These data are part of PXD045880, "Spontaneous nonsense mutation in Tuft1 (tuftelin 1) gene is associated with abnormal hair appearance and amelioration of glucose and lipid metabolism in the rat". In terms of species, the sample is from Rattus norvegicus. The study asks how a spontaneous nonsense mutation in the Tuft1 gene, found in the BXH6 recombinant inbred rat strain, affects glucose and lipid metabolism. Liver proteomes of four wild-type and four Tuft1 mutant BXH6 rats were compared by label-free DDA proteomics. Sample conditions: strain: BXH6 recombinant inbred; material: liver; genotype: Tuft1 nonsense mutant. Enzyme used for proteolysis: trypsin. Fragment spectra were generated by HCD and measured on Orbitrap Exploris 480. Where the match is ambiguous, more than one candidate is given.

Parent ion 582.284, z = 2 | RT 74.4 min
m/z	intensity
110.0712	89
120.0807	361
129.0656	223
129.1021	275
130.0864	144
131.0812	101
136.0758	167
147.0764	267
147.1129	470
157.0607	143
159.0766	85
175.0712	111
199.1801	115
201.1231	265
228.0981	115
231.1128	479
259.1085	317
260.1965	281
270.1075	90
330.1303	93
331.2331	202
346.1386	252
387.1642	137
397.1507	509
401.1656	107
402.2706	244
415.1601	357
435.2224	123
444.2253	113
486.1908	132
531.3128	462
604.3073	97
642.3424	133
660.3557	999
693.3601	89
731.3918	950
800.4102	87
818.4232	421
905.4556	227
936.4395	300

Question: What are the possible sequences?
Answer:
  (-17.03)-QFSSAEEAALK [0.99]

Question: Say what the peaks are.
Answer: 120.08 imm F, 129.10 y1-H2O, 130.09 y1-NH3, 131.08 int. SA-CO, 147.08 int. SS-CO, 147.11 y1, 157.06 int. SS-H2O, 159.08 int. SA, 175.07 int. SS, 231.11 a2, 259.11 b2, 260.20 y2, 330.13 int. AEE, 331.23 y3, 346.14 b3, 401.17 int. AEEA, 402.27 y4, 415.16 b4-H2O, 444.23 y9-H2O 2+, 531.31 y5, 642.34 y6-H2O, 660.36 y6, 731.39 y7, 800.41 y8-H2O, 818.42 y8, 905.46 y9

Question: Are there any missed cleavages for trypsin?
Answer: No missed sites.

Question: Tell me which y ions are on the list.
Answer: y1, y2, y3, y4, y5, y6, y7, y8 and y9.

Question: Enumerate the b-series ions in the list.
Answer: b2 and b3.

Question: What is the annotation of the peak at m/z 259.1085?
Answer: m/z 259.1085 = b2; the first 2 residues (QF), charge 1+.